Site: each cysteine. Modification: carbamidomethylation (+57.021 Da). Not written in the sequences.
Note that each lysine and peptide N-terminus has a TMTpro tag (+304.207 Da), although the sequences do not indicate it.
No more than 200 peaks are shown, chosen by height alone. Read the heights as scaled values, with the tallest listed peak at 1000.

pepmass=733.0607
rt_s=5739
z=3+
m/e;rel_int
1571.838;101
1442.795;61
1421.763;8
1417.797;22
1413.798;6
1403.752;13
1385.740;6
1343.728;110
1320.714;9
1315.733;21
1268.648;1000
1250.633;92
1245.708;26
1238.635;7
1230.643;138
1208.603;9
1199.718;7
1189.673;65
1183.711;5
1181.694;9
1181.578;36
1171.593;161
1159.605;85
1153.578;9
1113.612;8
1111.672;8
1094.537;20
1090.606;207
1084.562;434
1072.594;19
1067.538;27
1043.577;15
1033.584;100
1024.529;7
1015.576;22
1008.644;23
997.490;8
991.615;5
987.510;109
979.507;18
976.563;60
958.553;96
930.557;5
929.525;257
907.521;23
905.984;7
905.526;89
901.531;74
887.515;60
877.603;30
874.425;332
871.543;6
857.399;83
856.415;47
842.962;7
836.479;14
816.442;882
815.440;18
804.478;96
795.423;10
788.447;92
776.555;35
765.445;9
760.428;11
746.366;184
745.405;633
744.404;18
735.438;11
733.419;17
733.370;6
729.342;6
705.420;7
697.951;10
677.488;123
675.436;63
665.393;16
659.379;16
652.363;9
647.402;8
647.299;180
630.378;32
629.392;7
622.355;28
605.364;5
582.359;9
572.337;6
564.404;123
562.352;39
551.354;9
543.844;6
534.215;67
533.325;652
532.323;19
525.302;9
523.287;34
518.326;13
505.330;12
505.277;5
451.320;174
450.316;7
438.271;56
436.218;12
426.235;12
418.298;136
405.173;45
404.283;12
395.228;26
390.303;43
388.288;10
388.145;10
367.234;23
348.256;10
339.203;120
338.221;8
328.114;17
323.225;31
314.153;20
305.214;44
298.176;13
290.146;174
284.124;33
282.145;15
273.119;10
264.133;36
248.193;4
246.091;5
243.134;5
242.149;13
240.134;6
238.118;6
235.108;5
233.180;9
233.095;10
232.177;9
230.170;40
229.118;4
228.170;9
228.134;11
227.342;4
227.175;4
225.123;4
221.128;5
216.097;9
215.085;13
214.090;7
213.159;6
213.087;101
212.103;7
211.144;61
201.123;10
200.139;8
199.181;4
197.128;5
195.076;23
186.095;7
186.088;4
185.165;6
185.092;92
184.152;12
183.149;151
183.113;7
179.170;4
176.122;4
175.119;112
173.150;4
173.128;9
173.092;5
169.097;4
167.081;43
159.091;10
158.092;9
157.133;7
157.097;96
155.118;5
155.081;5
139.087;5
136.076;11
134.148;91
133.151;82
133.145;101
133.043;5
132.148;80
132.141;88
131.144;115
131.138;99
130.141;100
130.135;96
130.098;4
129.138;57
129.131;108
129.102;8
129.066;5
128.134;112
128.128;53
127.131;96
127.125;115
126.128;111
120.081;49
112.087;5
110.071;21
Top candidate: IDPDAIPSPIQVIEDDR
Certainty: 50%
Close rivals: LDPDAIPSPIQVIEDDR (50%)
I/L variants: identical fragment masses.
Fragment annotation (top candidate): 112.087 = R-NH3 immonium, 126.128 = tag reporter, 127.125 = tag reporter, 127.131 = tag reporter, 128.128 = tag reporter, 128.134 = tag reporter, 129.131 = tag reporter, 129.138 = tag reporter, 130.135 = tag reporter, 130.141 = tag reporter, 131.138 = tag reporter, 131.144 = tag reporter, 132.141 = tag reporter, 132.148 = tag reporter, 133.145 = tag reporter, 133.151 = tag reporter, 134.148 = tag reporter, 157.097 = int. PS-CO, 158.092 = y1-NH3, 167.081 = int. PS-H2O, 175.119 = y1, 176.122 = y1 isotope, 183.149 = int. IP-CO, 184.152 = int. IP-CO isotope, 185.092 = int. PS, 185.165 = int. VI-CO, 186.095 = int. PS isotope, 200.139 = int. QV-CO, 211.144 = int. IP, 213.087 = int. DP, 213.159 = int. VI, 214.090 = int. DP isotope, 225.123 = int. IE-H2O, 228.134 = int. QV, 242.149 = int. IQ, 243.134 = int. IE, 264.133 = int. PSP-H2O, 273.119 = y2-NH3, 282.145 = int. PSP, 284.124 = int. PDA, 290.146 = y2, 298.176 = int. IPS, 305.214 = intact tag, 328.114 = int. DPD, 339.203 = int. PIQ, 388.145 = y3-NH3, 390.303 = a1, 395.228 = int. IPSP, 405.173 = y3, 418.298 = b1, 426.235 = int. SPIQ, 438.271 = int. PIQV, 505.330 = a2, 523.287 = int. PSPIQ, 533.325 = b2, 534.215 = y4, 551.354 = int. PIQVI, 622.355 = int. PSPIQV, 630.378 = b3, 647.299 = y5, 729.342 = y6-NH3, 745.405 = b4, 746.366 = y6, 788.447 = a5, 816.442 = b5, 856.415 = y7-H2O, 857.399 = y7-NH3, 874.425 = y7, 901.531 = a6, 929.525 = b6, 987.510 = y8, 1067.538 = y9-NH3, 1084.562 = y9, 1113.612 = b8, 1153.578 = y10-H2O, 1171.593 = y10, 1250.633 = y11-H2O, 1268.648 = y11

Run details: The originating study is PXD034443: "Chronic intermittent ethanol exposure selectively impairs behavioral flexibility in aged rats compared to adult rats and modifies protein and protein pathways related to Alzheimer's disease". The sample analysed here came from Rattus norvegicus. The sample: material: hippocampus; time: young adult (8 weeks old at start); tmt mix: ethanol gavage and water gavage rats; fraction: 18. Proteins were cut into peptides with trypsin. MS used: Q Exactive HF.